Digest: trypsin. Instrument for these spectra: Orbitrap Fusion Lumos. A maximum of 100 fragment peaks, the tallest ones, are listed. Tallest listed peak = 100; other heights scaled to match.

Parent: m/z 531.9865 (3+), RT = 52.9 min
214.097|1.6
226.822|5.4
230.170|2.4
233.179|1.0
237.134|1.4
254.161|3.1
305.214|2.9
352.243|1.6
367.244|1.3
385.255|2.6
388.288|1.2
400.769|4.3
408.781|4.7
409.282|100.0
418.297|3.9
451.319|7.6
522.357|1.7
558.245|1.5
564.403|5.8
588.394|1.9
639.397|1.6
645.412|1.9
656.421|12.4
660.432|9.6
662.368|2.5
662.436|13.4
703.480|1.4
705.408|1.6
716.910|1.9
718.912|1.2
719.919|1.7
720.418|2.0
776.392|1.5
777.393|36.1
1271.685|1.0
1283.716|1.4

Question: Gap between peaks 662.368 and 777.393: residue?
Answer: It works out to 115.025, which fits aspartate (D) (residue mass 115.027).

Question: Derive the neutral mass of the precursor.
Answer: In daltons, 1592.938, from (m/z − 1.00728) × 3.

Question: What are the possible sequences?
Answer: (tmtpro)-LDEDPRLK(tmtpro)
P(correct): 99%

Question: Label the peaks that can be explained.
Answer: internal-PR (254.161), cleaved tag (305.214), y3-NH3++ (352.243), internal-PRL (367.244), y4-NH3++ (400.769), y4++ (409.282), b1+ (418.297), y1+ (451.319), y2+ (564.403), b3+ (662.368), y3-NH3+ (703.480), b4+ (777.393)

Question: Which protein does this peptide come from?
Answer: nitrite reductase (cytochrome; ammonia-forming) (nrfA, Q6MJF3), residues 101 to 108.

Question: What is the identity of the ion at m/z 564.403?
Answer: m/z 564.403, ion y2+, the last 2 residues (LK), charge 1+.